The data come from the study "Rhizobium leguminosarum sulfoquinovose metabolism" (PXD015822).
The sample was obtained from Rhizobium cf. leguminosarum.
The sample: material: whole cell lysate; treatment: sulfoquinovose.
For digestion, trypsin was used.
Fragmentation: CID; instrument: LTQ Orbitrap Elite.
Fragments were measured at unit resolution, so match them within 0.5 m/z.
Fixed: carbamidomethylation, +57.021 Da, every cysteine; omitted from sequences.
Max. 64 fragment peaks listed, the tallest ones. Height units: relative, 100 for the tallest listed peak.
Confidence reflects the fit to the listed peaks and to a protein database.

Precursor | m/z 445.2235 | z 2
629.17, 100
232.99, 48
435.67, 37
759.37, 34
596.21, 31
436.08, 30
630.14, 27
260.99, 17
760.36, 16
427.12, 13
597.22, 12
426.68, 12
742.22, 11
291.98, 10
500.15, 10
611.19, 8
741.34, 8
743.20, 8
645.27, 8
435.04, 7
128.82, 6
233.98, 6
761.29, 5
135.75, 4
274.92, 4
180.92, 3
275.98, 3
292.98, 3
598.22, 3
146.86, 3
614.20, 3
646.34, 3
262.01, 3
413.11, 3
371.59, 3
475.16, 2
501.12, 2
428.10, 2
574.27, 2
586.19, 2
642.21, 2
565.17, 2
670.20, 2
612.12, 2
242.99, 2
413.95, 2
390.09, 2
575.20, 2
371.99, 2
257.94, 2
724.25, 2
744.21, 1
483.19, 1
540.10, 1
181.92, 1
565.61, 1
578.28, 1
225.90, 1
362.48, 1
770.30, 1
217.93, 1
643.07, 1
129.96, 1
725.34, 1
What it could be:
#1 FIESHEK (99%)
Elemental formula: C40H60N10O13
Monoisotopic mass: 888.4341 Da
Precursor error: -1.9 ppm
Explained intensity: 58%
Neutral mass: 888.432 Da
Residues whose order the peaks leave open: none
Fragment annotation:
146.86: y1+
413.11: y3+
500.15: y4+
629.17: y5+
742.22: y6+
371.59: y6++
260.99: b2+
614.20: b5+
743.20: b6+
611.19: y5-H2O+
596.21: b5-H2O+
232.99: a2+
586.19: a5+
436.08: precursor-H2O++
501.12: y4+ isotope
597.22: b5-H2O+ isotope
630.14: y5+ isotope
744.21: b6+ isotope